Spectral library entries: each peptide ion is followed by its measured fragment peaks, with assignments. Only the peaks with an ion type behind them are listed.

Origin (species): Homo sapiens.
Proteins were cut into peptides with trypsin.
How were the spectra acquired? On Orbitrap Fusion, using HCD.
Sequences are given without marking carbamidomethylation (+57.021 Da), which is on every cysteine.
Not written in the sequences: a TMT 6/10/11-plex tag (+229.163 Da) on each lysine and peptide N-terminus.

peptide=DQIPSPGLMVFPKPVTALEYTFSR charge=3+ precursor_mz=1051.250
230.170 257 cleaved tag
268.165 66 internal-PGL
345.197 223 b1
445.261 87 a2
452.249 68 internal-PSPGL
473.256 586 b2
558.345 369 a3
583.291 91 internal-PSPGLM
586.340 999 b3
673.330 134 y5
770.425 323 b5
869.491 735 y13^2
924.499 232 b7
935.040 272 b13^2
943.025 402 y14^2
992.556 104 y15^2
1037.582 309 b8
1087.543 104 y9
1168.621 249 b9
1191.661 197 y19^2
1267.691 201 b10
1414.764 212 b11
1737.973 473 y13
1885.037 184 y14
Chance of being right: 99%